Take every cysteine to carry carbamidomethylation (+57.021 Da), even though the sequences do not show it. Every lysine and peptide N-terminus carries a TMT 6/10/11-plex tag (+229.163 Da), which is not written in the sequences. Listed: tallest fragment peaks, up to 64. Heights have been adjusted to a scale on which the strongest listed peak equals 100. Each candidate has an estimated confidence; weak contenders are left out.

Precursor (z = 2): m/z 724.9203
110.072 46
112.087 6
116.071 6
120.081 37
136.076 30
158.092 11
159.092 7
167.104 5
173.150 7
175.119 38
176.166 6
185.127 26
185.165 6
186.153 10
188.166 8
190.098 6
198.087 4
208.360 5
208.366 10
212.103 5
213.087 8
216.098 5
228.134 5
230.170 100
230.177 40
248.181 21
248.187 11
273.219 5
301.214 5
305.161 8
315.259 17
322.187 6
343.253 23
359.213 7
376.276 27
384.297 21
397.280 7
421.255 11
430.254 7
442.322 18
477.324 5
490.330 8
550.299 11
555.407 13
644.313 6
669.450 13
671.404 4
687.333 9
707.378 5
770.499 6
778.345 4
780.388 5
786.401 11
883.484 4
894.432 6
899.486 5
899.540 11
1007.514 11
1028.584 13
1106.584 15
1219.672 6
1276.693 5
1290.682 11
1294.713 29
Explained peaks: {"whole tag": 230.170, "y1": 175.119, "Imm-F": 120.081, "b1": 343.253, "b2": 442.322, "a1": 315.259, "y9": 1106.584, "b7": 1028.584, "b3": 555.407, "b4": 669.450, "y4": 550.299, "y3": 421.255, "y1-NH3": 158.092, "y8": 1007.514, "b6": 899.540, "y2-NH3": 305.161, "b5": 770.499, "Imm-R-NH3": 112.087, "y7": 894.432, "y2": 322.187, "y6": 780.388}
Top hit: LVINTEEVFR, 0.99
PTMs: only the fixed ones | Monoisotopic mass: 1447.8238 Da | Precursor mass error: +1.6 ppm | Cleavages seen: 9 of 9 | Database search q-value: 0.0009 | Residues whose order the peaks leave open: none

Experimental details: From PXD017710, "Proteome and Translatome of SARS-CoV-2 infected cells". organism=Homo sapiens. The sample: run type: fraction series; material: cells; fraction: 5. The proteins had been digested by trypsin. The measurements used Q Exactive HF as the mass spectrometer and HCD for fragmentation.